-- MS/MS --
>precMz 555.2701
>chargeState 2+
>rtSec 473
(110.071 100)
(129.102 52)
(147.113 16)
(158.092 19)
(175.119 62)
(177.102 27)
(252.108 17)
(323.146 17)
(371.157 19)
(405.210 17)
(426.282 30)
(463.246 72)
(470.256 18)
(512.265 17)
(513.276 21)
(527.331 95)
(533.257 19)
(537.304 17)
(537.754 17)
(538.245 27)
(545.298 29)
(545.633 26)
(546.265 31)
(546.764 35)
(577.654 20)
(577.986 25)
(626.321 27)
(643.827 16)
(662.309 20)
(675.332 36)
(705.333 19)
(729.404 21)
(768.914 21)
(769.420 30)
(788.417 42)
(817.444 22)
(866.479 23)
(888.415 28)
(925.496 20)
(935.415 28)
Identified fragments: 175.119: y1+; 405.210: y3+; 662.309: y5+; 705.333: b6+; 935.415: b8+; 158.092: y1-NH3+; 323.146: y5-NH3++; 888.415: y7-NH3+; 177.102: a2+; 546.265: precursor-H2O++; 546.764: precursor-NH3++
ID: GFSRQETER (probable)
Modifications: none | Chemical formula: C45H72N16O17 | Precursor mass error: -0.4 ppm | Intensity explained: 25% | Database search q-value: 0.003 | Source protein: TatD-related deoxyribonuclease (Amuc_0988, B2UQT2)

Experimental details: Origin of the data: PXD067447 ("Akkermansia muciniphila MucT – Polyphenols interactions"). The origin of the sample is Akkermansia muciniphila ATCC BAA-835. Recorded for this sample: strain: MucT (ATCC BAA-835); material: cells; medium: basal medium; treatment: vehicle control; time: 12 h. Protease: trypsin. Measured on Orbitrap Exploris 480 (HCD).